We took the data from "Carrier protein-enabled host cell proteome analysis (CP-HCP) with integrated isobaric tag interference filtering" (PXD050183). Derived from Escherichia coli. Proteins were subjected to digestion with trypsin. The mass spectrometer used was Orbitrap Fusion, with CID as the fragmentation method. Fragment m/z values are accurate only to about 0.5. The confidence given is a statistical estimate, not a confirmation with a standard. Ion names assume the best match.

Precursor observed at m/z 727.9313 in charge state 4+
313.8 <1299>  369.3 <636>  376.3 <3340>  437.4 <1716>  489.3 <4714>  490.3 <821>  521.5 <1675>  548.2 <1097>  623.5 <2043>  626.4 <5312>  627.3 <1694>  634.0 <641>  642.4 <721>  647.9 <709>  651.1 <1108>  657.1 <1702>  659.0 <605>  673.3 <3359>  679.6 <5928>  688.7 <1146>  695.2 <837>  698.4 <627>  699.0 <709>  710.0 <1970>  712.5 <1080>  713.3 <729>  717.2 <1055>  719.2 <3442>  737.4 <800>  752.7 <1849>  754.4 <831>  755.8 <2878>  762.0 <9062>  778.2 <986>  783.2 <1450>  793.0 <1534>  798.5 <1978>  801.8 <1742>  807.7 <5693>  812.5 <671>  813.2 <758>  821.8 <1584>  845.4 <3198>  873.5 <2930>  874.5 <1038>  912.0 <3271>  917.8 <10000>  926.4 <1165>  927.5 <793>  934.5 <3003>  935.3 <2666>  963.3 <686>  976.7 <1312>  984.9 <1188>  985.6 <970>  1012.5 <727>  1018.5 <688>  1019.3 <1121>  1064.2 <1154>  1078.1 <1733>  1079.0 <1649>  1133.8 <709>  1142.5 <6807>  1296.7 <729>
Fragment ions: y1 +K(tmt) (376.3); y2 +L (489.3); y3 +H (626.4); y4 +Q (754.4); y6^2 +TW (521.5); y11^2 (783.2); y13^2 +NK(tmt) (1018.5); y13^3 (679.6); b4 (873.5); b4^2 (437.4); b6^2 +NK(tmt) (673.3); b8^2 +PL (778.2); b9^2 +S (821.8); b9^3 (548.2); b11^2 +PE (934.5); b11^3 (623.5); b12^2 +T (984.9); b13^2 +W (1078.1); b13^3 (719.2); b14^2 +Q (1142.5); b14^3 (762.0); b15^3 +H (807.7); b16^3 +L (845.4); y4-17 (737.4); b9-18^2 (812.5); y3^2 or b2-18^2 (313.8); y15^3 or b14-18^3 (755.8); y2 13C (490.3); y3 13C (627.3); b4 13C (874.5)
Possible sequences:
1) (tmt)-GK(tmt)NDNK(tmt)PLSPETWQHLK(tmt) (prob. 99%)
Chemical formula: C120[13C]16H218N30[15N]4O35 | Theoretical neutral mass: 2907.6742 Da | Matched intensity: 62% | Bonds covered: 10 of 16 | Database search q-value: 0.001 | Species: Escherichia coli | Observed mass: 2907.696 Da